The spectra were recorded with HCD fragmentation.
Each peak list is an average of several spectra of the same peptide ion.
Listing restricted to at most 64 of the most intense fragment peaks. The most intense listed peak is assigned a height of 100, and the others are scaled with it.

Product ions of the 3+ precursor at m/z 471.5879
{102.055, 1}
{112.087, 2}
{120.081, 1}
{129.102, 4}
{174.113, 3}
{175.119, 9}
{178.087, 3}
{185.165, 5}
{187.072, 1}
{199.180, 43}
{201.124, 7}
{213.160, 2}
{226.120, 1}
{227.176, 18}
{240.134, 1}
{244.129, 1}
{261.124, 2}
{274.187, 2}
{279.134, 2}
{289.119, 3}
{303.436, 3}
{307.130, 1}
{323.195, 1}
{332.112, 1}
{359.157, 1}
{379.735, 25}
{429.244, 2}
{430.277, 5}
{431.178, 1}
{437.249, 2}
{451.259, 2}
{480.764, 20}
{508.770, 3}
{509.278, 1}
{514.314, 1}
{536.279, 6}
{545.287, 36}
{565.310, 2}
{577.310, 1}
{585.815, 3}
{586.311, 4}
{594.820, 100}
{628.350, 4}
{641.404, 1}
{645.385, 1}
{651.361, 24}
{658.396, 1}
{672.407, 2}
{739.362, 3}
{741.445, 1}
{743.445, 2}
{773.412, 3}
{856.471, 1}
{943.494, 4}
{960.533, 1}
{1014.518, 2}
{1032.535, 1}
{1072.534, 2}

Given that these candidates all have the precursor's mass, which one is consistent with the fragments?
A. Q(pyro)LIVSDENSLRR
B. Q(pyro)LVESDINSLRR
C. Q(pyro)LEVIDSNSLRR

Q(pyro)LVESDINSLRR, candidate B. b and y ions with a match: 5 for A, 9 for B and 7 for C.

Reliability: 0.99
Identified fragments:
594.82: y10++
545.29: y9++
379.74: y6++
651.36: y11++
480.76: y8++
175.12: y1
201.12: int(SL)
536.28: y9-H2O++
185.17: int(LV-CO)
628.35: y5-NH3
586.31: y10-NH3++
943.49: y8-NH3
585.82: y10-H2O++
213.16: int(LV)
437.25: y7++
1072.53: y9-NH3
112.09: immonium R-NH3
741.45: y6-NH3
645.39: y5
431.18: int(VESD)
514.31: y4-NH3
102.06: immonium E
323.20: y5++
856.47: y7-NH3
332.11: int(ESD)